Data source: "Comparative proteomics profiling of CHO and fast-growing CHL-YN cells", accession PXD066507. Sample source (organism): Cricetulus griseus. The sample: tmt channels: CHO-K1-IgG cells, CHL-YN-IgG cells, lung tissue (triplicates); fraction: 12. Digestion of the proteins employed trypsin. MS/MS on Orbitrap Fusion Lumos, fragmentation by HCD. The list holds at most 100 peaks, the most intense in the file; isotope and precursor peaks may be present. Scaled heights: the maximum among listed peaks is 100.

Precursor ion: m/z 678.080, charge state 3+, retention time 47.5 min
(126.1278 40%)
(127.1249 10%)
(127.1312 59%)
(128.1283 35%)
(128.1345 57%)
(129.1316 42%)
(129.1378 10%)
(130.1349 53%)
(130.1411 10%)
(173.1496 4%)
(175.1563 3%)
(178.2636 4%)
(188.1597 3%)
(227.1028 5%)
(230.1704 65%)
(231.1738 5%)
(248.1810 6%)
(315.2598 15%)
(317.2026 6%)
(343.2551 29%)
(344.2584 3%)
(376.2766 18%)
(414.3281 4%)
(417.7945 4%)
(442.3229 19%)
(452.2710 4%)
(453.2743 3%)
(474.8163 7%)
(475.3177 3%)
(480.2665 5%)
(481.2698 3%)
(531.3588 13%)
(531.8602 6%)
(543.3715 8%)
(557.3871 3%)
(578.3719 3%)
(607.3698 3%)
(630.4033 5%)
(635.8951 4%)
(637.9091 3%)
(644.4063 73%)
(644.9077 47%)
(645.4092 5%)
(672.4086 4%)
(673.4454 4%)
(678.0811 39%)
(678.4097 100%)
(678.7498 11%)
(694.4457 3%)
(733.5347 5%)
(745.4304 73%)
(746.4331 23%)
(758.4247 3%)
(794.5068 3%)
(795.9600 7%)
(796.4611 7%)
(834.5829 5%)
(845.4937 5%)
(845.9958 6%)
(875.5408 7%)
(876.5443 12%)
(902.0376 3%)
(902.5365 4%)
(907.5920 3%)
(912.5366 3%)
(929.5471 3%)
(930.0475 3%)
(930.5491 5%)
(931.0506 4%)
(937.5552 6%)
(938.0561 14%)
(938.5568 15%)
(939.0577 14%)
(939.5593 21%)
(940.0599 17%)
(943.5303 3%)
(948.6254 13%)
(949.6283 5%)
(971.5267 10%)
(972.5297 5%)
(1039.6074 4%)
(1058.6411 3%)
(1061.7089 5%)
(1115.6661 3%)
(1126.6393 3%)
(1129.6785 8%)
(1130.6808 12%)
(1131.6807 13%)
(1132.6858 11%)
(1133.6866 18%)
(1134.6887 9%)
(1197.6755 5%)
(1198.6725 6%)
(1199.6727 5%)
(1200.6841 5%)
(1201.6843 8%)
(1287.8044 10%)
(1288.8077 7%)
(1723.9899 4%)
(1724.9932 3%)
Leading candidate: (tmt)-LVTSDPEINTK(tmt)K(tmt)
Match confidence: very high
Elemental formula: C82[13C]12H161N18[15N]3O27; Calculated mass: 2031.2184 Da; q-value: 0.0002; Order not fixed by the main ion series: P6-E7
What each peak is:
tag reporter	126.13
tag reporter	127.12
tag reporter	127.13
tag reporter	128.13
tag reporter	128.13
tag reporter	129.13
tag reporter	129.14
tag reporter	130.13
tag reporter	130.14
PE internal	227.10
tag ion	230.17
tag ion 13C	231.17
a_1	315.26
b_1	343.26
b_1 13C	344.26
y_1	376.28
a_2	414.33
y_3(2+)	417.79
b_2	442.32
y_4(2+)	474.82
y_4(2+) 13C	475.32
y_5(2+)	531.36
y_5(2+) 13C	531.86
b_3	543.37
b_4	630.40
y_7-NH3(2+)	635.90
y_7(2+)	644.41
y_7(2+) 13C	644.91
y_7(2+) 13C2	645.41
precursor-NH3(3+)	672.41
precursor(3+)	678.08
y_2	733.53
b_5	745.43
b_5 13C	746.43
y_10(2+)	795.96
y_10(2+) 13C	796.46
y_3	834.58
y_11(2+)	845.49
y_11(2+) 13C	846.00
PEINTK(tmt) internal	912.54
a_7	943.53
y_4	948.63
y_4 13C	949.63
b_7	971.53
b_7 13C	972.53
y_5	1061.71
y_7	1287.80
y_7 13C	1288.81